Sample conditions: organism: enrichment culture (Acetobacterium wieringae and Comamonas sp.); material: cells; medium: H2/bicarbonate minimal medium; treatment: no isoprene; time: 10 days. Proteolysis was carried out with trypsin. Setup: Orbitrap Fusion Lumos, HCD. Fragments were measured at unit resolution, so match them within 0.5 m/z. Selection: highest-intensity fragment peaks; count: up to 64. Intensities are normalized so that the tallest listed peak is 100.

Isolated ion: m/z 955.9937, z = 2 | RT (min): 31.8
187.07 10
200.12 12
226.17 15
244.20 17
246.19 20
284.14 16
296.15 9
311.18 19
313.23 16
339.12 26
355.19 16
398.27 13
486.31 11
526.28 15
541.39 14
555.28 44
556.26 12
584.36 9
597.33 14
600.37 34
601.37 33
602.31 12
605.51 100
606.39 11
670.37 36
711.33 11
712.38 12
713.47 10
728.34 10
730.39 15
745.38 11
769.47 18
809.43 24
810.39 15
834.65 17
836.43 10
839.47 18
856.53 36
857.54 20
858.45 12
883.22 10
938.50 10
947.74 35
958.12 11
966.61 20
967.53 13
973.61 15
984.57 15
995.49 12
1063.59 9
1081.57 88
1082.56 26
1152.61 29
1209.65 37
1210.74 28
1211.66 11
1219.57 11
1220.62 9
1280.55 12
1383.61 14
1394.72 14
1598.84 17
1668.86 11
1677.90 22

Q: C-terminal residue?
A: K (lysine).

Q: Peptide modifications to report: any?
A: Yes, specifically cyclisation to pyroglutamate on the N-terminus.

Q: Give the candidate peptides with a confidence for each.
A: (pyro)-QNIFTDPQKPMRVEPK
Chance of being right: 99%

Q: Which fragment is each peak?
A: 244.20 [y(2)]; 856.53 [y(7)]; 984.57 [y(8)]; 1209.65 [y(10)]; 605.51 [y(10)++]; 339.12 [b(3)]; 486.31 [b(4)]; 1152.61 [b(10)]; 355.19 [y(3)-H2O]; 839.47 [y(7)-NH3]; 966.61 [y(8)-H2O]; 1668.86 [y(14)-NH3]; 311.18 [a(3)]; 226.17 [b(2) or y(2)-H2O]; 834.65 [b(14)++ or y(14)-H2O++]; 857.54 [y(7) iso1]; 1210.74 [y(10) iso1]

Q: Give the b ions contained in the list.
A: b3, b4 and b10.